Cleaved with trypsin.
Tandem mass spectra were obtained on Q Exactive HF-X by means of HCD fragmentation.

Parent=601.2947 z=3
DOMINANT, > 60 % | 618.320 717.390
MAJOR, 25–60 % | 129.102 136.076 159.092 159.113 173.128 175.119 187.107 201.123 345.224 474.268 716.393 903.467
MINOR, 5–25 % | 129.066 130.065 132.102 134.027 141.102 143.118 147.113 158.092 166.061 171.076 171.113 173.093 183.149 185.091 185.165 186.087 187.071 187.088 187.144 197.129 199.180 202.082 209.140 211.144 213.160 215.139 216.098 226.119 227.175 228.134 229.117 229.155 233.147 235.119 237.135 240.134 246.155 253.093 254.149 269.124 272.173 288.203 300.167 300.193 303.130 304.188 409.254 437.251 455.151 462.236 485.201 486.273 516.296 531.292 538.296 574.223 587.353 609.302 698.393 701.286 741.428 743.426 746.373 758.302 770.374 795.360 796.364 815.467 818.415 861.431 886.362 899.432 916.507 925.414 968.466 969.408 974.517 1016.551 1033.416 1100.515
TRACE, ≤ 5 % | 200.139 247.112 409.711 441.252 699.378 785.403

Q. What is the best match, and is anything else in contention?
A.
#1 DHSDFVGQTVELGELR | 99%

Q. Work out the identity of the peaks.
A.
- 158.092: y1-NH3
- 175.119: y1
- 253.093: b2
- 288.203: y2
- 455.151: b4
- 474.268: y4
- 485.201: b9-H2O(2+)
- 587.353: y5
- 701.286: b6
- 716.393: y6
- 758.302: b7
- 815.467: y7
- 886.362: b8
- 916.507: y8
- 969.408: b9-H2O
Apparently also in the isolation window: SVLWVSADGLR, charge 2, m/z 601.83; its peaks: b2 187.107, b3 300.193, y3 345.224, b4 486.273, y6 618.320, y7 717.390, y8 903.467, y9 1016.551